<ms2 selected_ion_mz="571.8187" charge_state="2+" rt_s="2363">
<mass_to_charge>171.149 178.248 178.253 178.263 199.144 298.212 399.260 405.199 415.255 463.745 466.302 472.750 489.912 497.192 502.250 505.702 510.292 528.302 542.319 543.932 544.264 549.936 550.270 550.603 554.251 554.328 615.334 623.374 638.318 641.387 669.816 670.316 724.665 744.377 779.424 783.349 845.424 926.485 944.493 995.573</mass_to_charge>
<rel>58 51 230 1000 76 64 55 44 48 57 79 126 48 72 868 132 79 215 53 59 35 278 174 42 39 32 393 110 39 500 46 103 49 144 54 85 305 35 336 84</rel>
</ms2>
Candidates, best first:
  VVVTEIPKEE [99%]
Mods: none; Molecular formula: C51H87N11O18; Theoretical neutral mass: 1141.6231 Da; Precursor error: -0.2 ppm; Cleavages seen: 7 of 9; Protein match: 60 kDa heat shock protein, mitochondrial (HSPD1, P10809); Location: 544-553; Neutral mass: 1141.623 Da; Residues the ladder does not order: K8-E9
Peaks accounted for: 171.149 [a2] | 199.144 [b2] | 298.212 [b3] | 399.260 [b4] | 405.199 [y3] | 463.745 [y8-H2O 2+] | 472.750 [y8 2+] | 502.250 [y4] | 510.292 [b5-H2O] | 528.302 [b5] | 615.334 [y5] | 623.374 [b6-H2O] | 641.387 [b6] | 744.377 [y6] | 845.424 [y7] | 926.485 [y8-H2O] | 944.493 [y8] | 995.573 [b9]

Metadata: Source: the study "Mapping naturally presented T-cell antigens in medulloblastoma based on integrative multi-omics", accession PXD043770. Organism: Homo sapiens. Sample conditions: material: brain tumor tissue; clinical group: medulloblastoma; extract: HLA class I immunoprecipitation (W6/32). No protease digestion was performed before the peptides were measured. Mass spectrometer: Orbitrap Fusion Lumos. Fragmentation method: CID.